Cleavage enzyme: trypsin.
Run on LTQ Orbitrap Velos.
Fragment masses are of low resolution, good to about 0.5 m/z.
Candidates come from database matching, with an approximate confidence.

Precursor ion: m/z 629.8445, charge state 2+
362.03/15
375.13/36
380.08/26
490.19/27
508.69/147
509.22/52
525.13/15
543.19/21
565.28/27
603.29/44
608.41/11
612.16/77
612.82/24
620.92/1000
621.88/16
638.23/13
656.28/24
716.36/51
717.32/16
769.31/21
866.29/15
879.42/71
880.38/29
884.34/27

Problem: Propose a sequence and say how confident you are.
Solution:
1. ELHYLLDLSR | 0.99

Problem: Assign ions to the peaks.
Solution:
| m/z | ion |
|---|---|
| 375.13 | y3+ +LSR |
| 490.19 | y4+ +D |
| 603.29 | y5+ +L |
| 716.36 | y6+ +L |
| 879.42 | y7+ +Y |
| 508.69 | y8++ +H |
| 565.28 | y9++ +L |
| 380.08 | b3+ +ELH |
| 543.19 | b4+ +Y |
| 656.28 | b5+ +L |
| 769.31 | b6+ +L |
| 884.34 | b7+ +D |
| 638.23 | b5-H2O+ |
| 620.92 | parent-H2O++ |
| 717.32 | y6+ M+1 |
| 880.38 | y7+ M+1 |

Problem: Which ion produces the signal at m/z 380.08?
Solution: m/z 380.08 is identified as b3+, representing the first 3 residues (ELH), charge 1+.